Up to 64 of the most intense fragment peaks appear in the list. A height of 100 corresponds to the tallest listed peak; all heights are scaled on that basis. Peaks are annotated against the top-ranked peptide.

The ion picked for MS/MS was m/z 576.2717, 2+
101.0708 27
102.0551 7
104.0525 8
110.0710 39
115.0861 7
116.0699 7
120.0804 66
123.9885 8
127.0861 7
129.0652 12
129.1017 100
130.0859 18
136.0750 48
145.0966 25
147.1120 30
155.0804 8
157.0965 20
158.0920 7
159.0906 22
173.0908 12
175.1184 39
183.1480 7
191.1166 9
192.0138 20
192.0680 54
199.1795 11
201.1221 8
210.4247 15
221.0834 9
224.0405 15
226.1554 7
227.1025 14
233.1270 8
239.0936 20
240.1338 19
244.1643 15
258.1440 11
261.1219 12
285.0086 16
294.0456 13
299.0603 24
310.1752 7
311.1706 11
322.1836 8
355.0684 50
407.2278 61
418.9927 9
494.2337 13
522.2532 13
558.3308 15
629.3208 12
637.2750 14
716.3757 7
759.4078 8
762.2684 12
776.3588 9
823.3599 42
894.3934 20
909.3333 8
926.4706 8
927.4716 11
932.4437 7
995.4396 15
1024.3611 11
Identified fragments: y1 +K at 147.1120, y2 +Y at 310.1752, y3 +P at 407.2278, y4 +D at 522.2532, y5 +D at 637.2750, y6 +W at 823.3599, y7 +A at 894.3934, y8 +T at 995.4396, b2 +GV at 157.0965, b3 +T at 258.1440, y1-17 at 130.0859, b3-18 at 240.1338, b4-18 at 311.1706, a2 at 129.1017, Y immonium at 136.0750, W immonium at 159.0906
ID: GVTAWDDPYK (very high)
PTMs: none; Chemical formula: C53H74N12O17; Monoisotopic mass: 1150.5295 Da; Precursor error: -0.6 ppm; Bonds covered: 8 of 9; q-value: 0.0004

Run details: The protease here was trypsin. Which instrument? Q Exactive HF.